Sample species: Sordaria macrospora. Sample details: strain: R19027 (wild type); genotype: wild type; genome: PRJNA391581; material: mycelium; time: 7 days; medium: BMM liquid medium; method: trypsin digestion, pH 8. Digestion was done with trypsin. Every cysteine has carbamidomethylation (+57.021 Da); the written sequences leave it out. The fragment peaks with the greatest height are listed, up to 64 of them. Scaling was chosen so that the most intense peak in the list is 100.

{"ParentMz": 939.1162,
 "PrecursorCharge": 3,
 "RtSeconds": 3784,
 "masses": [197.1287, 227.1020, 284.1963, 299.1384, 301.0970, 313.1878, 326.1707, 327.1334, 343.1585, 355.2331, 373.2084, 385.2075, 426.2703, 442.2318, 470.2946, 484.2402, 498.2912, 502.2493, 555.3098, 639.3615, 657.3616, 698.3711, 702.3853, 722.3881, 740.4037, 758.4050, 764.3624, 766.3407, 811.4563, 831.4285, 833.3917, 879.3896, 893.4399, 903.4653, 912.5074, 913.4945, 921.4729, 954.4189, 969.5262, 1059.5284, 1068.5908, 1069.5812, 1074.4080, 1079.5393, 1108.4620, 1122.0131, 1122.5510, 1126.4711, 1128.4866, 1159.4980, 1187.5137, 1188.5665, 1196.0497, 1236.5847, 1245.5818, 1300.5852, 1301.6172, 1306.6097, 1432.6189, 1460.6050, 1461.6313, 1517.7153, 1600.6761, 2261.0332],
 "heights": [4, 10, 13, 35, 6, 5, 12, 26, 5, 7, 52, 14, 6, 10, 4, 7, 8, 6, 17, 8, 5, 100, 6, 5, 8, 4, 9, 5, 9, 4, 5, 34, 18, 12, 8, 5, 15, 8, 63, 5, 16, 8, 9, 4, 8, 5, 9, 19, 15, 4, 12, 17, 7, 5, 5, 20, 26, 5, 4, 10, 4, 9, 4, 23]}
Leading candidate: YYVM[Oxidation]DDDRIICASEVGTIPVEPEK (confidence 90%)
Modified residues: oxidation on M4; Chemical formula: C122H191N29O43S2; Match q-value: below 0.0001; Organism: Sordaria macrospora
Assignments:
* 373.2084 = y3
* 502.2493 = y4
* 698.3711 = y6
* 811.4563 = y7
* 912.5074 = y8
* 969.5262 = y9
* 1068.5908 = y10
* 327.1334 = b2
* 1074.4080 = b8
* 1187.5137 = b9
* 1300.5852 = b10
* 1460.6050 = b11
* 484.2402 = y4-H2O
* 1236.5847 = y22-NH3 2+
* 1600.6761 = b13-H2O
* 299.1384 = a2
* 1432.6189 = a11
* 197.1287 = int PV
* 227.1020 = int EP
* 326.1707 = int PVE